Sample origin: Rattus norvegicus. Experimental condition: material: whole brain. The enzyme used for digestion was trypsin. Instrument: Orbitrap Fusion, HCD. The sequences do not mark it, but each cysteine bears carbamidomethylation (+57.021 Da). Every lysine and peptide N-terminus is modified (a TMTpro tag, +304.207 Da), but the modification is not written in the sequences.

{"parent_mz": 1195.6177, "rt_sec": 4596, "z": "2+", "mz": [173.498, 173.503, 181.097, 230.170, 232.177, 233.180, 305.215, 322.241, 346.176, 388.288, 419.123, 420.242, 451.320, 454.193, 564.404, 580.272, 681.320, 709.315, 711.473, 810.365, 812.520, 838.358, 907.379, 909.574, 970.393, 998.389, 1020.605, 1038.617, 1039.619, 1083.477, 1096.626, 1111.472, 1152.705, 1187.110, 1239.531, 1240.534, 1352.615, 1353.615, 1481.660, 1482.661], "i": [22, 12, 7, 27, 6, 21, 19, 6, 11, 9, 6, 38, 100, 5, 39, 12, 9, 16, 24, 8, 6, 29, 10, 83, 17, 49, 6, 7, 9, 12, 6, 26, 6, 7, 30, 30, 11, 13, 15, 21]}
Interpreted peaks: 451.320 [y1 +K] | 564.404 [y2 +I] | 711.473 [y3 +F] | 812.520 [y4 +T] | 909.574 [y5 +P] | 1038.617 [y6 +E] | 420.242 [b1 +D] | 580.272 [b2 +C] | 709.315 [b3 +E] | 838.358 [b4 +E] | 998.389 [b5 +C] | 1111.472 [b6 +I] | 1239.531 [b7 +Q] | 1352.615 [b8 +L] | 1481.660 [b9 +E] | 1020.605 [y6-H2O] | 681.320 [a3] | 810.365 [a4] | 970.393 [a5] | 1083.477 [a6] | 1187.110 [precursor-NH3++] | 346.176 [internal-PTF] | 419.123 [internal-CEE] | 305.215 [whole tag] | 1240.534 [b7 13C] | 1353.615 [b8 13C] | 1482.661 [b9 13C]
Peptide call: DCEECIQLEPTFIK
Reliability: 0.99
Mods: only the fixed ones
Elemental formula: C92[13C]14H170N20[15N]4O33S2
Monoisotopic mass: 2389.2155 Da
Matched intensity: 82%
Taxon: Rattus norvegicus
Precursor neutral mass: 2389.221 Da
Order taken from the database: none